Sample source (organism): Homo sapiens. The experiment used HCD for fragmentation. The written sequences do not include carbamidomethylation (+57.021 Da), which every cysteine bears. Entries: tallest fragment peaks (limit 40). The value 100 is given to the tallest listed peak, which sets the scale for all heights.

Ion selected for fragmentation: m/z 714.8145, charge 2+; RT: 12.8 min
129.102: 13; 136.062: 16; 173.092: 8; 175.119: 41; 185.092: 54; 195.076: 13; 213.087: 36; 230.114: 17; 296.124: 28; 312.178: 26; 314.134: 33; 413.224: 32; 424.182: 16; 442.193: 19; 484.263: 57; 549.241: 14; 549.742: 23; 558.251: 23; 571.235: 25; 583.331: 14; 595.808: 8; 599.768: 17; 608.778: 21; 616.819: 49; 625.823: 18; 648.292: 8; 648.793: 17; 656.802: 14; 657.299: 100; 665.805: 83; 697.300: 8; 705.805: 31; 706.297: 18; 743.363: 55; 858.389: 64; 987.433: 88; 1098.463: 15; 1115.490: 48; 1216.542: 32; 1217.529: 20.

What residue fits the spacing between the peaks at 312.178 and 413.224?
The gap equals 101.046 and corresponds to threonine (T), which has a residue mass of 101.048.

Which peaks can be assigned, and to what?
175.119 y1 +R
312.178 y2 +H
413.224 y3 +T
484.263 y4 +A
583.331 y5 +V
743.363 y6 +C
858.389 y7 +D
987.433 y8 +E
1115.490 y9 +Q
558.251 y9^2+
1216.542 y10 +T
608.778 y10^2+
657.299 y11^2+ +P
213.087 b2 +DP
314.134 b3 +T
442.193 b4 +Q
571.235 b5 +E
1098.463 y9-17
549.241 y9-18^2+
599.768 y10-18^2+
648.292 y11-18^2+
648.793 y11-17^2+
195.076 b2-18
296.124 b3-18
424.182 b4-18
185.092 a2
705.805 precursor-18^2+
706.297 precursor-17^2+
173.092 int AT
230.114 int TQ

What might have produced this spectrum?
1. DPTQEDCVATHR (0.99)

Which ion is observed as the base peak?
The identity of the m/z 657.299 peak is y11^2+: the last 11 residues (PTQEDCVATHR), charge 2+.

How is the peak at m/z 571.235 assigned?
The identity of the m/z 571.235 peak is b5: the first 5 residues (DPTQE), charge 1+.

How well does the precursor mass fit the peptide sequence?
Taking 714.8122 as the calculated m/z, the error equals +3.2 ppm.